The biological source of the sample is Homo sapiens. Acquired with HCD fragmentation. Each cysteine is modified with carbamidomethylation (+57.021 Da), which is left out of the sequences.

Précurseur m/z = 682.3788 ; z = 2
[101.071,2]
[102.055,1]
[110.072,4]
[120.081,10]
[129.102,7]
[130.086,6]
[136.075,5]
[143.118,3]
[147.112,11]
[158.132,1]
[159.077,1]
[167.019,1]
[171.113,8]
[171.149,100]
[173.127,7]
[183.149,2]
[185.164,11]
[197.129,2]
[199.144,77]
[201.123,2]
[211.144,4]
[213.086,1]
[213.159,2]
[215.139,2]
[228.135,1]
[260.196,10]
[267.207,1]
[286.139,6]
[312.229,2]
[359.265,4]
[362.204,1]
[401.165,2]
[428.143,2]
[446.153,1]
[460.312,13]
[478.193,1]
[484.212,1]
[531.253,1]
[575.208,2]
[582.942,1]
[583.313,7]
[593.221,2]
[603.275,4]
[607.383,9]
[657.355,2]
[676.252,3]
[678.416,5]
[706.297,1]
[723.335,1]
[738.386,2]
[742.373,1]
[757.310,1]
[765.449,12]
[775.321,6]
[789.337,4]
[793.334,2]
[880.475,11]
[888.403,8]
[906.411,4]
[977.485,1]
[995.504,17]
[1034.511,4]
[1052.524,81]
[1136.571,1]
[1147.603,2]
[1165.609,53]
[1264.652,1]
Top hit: VVIGDDSAFTVLK
Estimated confidence: 99%
Calculated monoisotopic mass: 1362.7395 Da
Explained intensity: 85%
Bond coverage: 11 of 12
Species: Homo sapiens
Measured neutral mass: 1362.743 Da
What each peak is:
  120.081 imm F
  129.102 y1-H2O
  130.086 y1-NH3
  143.118 int(IG-CO)
  147.112 y1
  159.077 int(SA)
  171.113 int(IG)
  171.149 a2
  173.127 int(TV-CO)
  185.164 int(VI-CO)
  199.144 b2
  201.123 int(TV)
  213.159 int(VI)
  260.196 y2
  286.139 int(IGD)
  312.229 b3
  359.265 y3
  401.165 int(IGDD)
  460.312 y4
  583.313 y11(2+)
  607.383 y5
  678.416 y6
  765.449 y7
  880.475 y8
  977.485 y9-H2O
  995.504 y9
  1034.511 y10-H2O
  1052.524 y10
  1147.603 y11-H2O
  1165.609 y11